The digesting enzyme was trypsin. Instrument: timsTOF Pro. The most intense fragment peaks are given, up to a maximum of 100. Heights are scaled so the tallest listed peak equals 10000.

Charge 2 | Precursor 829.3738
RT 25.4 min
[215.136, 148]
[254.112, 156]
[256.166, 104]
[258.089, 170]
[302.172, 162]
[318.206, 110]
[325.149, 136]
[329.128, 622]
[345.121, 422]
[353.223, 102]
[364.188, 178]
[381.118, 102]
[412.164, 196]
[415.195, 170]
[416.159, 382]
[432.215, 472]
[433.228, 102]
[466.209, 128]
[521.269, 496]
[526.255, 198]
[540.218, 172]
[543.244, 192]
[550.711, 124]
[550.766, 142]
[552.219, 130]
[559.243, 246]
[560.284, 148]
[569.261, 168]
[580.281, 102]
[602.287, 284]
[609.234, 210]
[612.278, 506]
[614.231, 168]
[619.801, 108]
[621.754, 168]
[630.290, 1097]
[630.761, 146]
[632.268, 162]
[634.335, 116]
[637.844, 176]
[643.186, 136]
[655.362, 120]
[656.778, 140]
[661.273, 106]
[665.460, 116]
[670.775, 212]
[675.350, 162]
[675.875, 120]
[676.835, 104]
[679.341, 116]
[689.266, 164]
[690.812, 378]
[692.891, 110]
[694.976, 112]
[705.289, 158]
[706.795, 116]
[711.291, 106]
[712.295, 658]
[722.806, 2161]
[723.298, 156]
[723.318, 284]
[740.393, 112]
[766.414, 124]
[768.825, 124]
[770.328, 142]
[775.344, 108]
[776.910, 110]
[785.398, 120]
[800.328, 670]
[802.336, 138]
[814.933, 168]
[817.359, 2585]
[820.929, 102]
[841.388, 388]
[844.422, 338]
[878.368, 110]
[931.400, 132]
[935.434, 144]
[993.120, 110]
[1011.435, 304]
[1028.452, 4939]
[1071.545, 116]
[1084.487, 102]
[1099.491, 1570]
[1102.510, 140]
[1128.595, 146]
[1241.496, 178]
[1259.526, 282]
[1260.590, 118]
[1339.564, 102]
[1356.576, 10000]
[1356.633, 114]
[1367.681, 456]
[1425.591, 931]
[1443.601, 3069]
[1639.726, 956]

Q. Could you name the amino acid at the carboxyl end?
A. Lysine (K)

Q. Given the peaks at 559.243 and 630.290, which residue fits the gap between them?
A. For a gap of 71.047, the match is alanine (A), with residue mass 71.037.

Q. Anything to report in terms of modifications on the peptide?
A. Yes, list carbamidomethylation on C5 and carbamidomethylation on C10.

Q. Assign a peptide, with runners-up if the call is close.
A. TLSPC(+57.02)APNPC(+57.02)QNNGK (confidence 99%)

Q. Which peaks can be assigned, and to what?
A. 1356.576 -> y12+ | 1028.452 -> y9+ | 1443.601 -> y13+ | 817.359 -> y7+ | 1099.491 -> y10+ | 630.290 -> b6+ | 1425.591 -> y13-H2O+ | 800.328 -> y7-NH3+ | 329.128 -> internal-PC(+57.02)A | 612.278 -> b6-H2O+ | 432.215 -> y4+ | 345.121 -> internal-SPC(+57.02) | 841.388 -> b8+ | 416.159 -> internal-SPC(+57.02)A | 1011.435 -> y9-NH3+ | 1259.526 -> y11+ | 559.243 -> b5+ | 543.244 -> y5-NH3+ | 540.218 -> internal-PC(+57.02)APN | 258.089 -> internal-PC(+57.02) | 415.195 -> y4-NH3+ | 614.231 -> internal-PC(+57.02)QNN | 621.754 -> y11-NH3++ | 302.172 -> b3+ | 215.136 -> b2+ | 560.284 -> y5+ | 770.328 -> y14-NH3++ | 931.400 -> y8+ | 466.209 -> y8++ | 1339.564 -> y12-NH3+

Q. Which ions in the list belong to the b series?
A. b2, b3, b5, b6 and b8.

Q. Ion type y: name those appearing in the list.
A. y4, y5, y7, y8, y9, y10, y11, y12 and y13.

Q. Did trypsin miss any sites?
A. Zero missed sites.

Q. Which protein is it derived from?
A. trypsin (LOC113080849, A0A6P6NJP3, Carassius auratus), residues 164 to 178 (not unique: other genes encoding it, 1).